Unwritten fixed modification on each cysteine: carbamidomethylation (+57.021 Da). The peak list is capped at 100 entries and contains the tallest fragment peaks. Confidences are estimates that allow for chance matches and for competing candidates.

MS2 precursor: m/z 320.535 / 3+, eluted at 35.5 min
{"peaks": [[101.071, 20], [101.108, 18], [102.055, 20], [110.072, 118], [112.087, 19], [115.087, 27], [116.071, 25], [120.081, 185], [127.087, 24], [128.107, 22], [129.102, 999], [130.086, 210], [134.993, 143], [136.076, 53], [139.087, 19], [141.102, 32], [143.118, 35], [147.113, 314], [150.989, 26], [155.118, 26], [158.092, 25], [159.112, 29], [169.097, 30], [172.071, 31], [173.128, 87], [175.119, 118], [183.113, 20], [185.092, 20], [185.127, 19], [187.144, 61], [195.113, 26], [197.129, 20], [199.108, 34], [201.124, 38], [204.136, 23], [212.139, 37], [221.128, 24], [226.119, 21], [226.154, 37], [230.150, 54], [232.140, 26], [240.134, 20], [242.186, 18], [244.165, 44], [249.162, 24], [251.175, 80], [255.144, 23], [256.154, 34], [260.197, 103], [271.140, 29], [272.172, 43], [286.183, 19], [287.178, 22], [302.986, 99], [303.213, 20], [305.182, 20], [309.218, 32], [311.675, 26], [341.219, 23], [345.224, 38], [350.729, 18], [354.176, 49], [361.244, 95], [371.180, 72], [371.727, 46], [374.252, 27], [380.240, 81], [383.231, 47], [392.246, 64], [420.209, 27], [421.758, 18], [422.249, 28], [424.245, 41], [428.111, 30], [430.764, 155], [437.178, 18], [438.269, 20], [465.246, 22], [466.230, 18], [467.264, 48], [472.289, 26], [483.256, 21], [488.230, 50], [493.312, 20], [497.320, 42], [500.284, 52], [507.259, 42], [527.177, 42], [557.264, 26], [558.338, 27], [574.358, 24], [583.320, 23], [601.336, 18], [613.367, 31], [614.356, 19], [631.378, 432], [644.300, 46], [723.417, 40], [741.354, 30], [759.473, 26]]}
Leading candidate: VTKGNVTIK (very high, 99%)
Mods: none
Calculated mass: 958.5811 Da
Source protein: ADP-ribosylation factor-like protein 8B (ARL8B, Q9NVJ2)
Taxon: Homo sapiens
Order not fixed by the main ion series: none
Explained peaks:
147.11 → y1
260.20 → y2
361.24 → y3
574.36 → y5
631.38 → y6
759.47 → y7
380.24 → y7(2+)
430.76 → y8(2+)
201.12 → b2
500.28 → b5
129.10 → y1-H2O
130.09 → y1-NH3
242.19 → y2-H2O
613.37 → y6-H2O
614.36 → y6-NH3
371.73 → y7-NH3(2+)
421.76 → y8-H2O(2+)
422.25 → y8-NH3(2+)
183.11 → b2-H2O
483.26 → b5-NH3
173.13 → a2
472.29 → a5
271.14 → int(GNV)
101.11 → K immonium

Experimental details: The sample is from Homo sapiens. Sample conditions: strain: HCC1937; material: cells; extract: HLA class I bound peptides (immunoprecipitation); method: Q Exactive. Precursor fragmentation: HCD.